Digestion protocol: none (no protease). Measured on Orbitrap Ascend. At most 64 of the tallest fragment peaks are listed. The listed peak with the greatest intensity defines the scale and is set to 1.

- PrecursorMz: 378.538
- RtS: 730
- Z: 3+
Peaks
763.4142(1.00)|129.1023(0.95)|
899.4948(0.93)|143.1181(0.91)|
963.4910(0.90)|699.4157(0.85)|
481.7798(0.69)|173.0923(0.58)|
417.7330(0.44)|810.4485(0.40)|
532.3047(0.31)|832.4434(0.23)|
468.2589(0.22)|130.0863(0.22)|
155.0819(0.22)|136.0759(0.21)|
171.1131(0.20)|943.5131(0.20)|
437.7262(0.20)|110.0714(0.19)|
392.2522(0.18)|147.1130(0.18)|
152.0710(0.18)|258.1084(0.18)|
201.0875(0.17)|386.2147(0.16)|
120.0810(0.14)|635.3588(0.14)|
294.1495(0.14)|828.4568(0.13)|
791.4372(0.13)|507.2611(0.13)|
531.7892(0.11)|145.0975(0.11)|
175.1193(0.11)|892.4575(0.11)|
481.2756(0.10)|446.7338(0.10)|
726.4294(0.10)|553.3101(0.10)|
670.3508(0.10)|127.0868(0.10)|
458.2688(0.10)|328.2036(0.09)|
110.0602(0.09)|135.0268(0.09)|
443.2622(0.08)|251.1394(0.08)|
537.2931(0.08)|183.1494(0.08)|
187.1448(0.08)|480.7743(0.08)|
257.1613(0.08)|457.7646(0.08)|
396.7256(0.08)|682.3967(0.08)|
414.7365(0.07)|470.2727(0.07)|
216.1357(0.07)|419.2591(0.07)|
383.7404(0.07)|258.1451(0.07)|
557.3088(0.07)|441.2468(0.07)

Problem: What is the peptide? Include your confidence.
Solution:
#1 AVAEGAKNVM(+15.99)K (confidence 99%)

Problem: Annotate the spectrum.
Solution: y1 +K 147.1130; y2 +M(+15.99) 294.1495; y4 +NV 507.2611; y5 +K 635.3588; y7 +GA 763.4142; y8 +E 892.4575; y8^2 446.7338; y9 +A 963.4910; y10^2 +V 531.7892; b2 +AV 171.1131; y1-H2O 129.1023; y1-NH3 130.0863; y4-CH4SO 443.2622; y7-CH4SO 699.4157; y8-CH4SO 828.4568; y8-CH4SO^2 414.7365; y8-H2O^2 437.7262; y9-CH4SO 899.4948; a2 143.1181; internal-GAK 257.1613; internal-AEG 258.1084

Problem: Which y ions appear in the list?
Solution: y1, y2, y4, y5, y7, y8, y9 and y10.